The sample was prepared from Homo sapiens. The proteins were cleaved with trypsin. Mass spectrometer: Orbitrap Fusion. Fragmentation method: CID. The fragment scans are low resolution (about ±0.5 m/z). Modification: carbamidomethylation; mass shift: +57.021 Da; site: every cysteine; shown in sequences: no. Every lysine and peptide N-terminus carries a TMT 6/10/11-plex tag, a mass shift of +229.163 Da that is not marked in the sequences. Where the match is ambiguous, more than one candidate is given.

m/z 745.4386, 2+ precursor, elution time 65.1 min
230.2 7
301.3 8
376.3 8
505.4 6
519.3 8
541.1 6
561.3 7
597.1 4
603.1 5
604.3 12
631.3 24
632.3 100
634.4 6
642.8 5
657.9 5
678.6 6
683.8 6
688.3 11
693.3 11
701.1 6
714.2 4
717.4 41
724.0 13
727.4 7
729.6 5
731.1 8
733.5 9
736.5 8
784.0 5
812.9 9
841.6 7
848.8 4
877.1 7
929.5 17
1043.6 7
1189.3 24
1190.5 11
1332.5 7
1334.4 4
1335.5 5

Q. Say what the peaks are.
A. 301.3 (b1) | 376.3 (y1) | 505.4 (y2) | 561.3 (b3) | 634.4 (y3) | 729.6 (a5) | 733.5 (y4) | 736.5 (p-H2O(2+)) | 929.5 (y6)

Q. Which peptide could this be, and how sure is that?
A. APYPVVEEK (secure, 99%)

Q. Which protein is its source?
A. F-box/WD repeat-containing protein 9 (FBXW9, Q5XUX1), residues 130 to 138.

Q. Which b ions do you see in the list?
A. b1 and b3.

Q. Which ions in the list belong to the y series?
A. y1, y2, y3, y4 and y6.

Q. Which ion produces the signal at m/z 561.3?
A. m/z 561.3 corresponds to b3, i.e. the first 3 residues (APY), charge 1+.